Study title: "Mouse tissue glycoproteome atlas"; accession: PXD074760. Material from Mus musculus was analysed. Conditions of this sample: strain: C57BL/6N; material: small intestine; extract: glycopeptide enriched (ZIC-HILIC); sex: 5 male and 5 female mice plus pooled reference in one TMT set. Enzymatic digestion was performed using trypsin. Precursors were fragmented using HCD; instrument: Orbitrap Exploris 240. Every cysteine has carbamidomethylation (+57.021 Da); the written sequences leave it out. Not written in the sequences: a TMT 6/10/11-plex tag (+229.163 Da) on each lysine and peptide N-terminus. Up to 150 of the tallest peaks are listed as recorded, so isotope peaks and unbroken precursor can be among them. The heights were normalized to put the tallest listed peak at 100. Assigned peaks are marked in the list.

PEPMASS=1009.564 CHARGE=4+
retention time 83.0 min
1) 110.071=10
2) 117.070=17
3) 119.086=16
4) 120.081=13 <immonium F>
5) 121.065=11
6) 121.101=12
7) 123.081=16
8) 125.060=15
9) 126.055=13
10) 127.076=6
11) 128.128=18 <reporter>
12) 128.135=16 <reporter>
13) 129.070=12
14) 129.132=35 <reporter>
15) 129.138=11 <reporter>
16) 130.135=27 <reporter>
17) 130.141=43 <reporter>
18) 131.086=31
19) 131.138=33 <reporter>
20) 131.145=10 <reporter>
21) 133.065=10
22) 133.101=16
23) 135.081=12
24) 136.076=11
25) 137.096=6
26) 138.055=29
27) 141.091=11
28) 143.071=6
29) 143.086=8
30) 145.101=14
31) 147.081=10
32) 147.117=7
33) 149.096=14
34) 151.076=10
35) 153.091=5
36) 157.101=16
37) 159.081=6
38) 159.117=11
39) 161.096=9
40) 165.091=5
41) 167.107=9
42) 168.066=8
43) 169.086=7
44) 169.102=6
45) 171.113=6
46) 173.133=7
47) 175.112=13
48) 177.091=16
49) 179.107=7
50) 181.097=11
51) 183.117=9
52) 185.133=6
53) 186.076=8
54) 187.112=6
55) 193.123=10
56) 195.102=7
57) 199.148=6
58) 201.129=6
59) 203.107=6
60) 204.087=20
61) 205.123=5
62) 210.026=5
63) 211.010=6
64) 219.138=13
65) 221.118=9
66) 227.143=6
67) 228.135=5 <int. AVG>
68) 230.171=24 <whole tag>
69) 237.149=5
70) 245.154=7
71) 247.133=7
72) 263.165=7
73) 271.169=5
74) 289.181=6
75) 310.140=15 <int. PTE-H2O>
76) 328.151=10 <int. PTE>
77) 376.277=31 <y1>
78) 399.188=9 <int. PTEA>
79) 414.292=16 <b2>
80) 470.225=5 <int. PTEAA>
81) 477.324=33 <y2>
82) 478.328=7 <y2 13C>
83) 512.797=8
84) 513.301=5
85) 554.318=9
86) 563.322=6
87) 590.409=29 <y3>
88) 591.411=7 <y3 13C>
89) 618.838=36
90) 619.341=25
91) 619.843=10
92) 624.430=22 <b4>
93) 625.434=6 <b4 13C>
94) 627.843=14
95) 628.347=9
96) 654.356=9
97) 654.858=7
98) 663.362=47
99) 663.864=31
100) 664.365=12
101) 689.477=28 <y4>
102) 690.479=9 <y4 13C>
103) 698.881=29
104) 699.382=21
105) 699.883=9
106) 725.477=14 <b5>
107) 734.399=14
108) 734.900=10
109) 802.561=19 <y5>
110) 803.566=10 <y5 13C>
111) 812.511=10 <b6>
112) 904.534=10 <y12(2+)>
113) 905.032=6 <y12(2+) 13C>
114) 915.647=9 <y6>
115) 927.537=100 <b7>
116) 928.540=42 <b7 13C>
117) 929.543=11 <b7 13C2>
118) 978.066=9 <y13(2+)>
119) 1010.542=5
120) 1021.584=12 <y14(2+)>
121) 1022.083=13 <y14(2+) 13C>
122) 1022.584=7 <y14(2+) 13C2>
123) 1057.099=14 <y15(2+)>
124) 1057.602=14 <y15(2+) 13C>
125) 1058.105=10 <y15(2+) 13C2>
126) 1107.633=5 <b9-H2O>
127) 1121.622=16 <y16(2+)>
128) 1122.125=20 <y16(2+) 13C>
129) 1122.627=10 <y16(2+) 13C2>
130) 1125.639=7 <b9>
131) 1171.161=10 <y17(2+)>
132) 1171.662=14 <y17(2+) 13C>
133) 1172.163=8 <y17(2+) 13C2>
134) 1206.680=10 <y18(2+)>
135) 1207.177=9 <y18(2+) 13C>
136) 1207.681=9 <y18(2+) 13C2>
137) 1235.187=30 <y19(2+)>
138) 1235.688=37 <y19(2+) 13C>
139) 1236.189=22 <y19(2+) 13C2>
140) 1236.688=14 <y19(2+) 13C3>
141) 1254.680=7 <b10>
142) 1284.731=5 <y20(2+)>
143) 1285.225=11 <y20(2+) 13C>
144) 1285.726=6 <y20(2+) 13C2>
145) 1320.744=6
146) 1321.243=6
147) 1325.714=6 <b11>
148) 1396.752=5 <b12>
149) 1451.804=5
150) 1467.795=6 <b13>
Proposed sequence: LAPITSDPTEAAAVGAVEASFKCCSGAIIVLTK - 0.99
Monoisotopic mass: 4034.2041 Da | Explained intensity: 52% | Backbone bonds with an ion: 24 of 32 | Protein match: Pyruvate kinase PKM (Pkm, P52480) | Species: Mus musculus | Measured neutral mass: 4034.227 Da | Residues the ladder does not order: L1-A2, P3-I4, P8-T9, K22-A27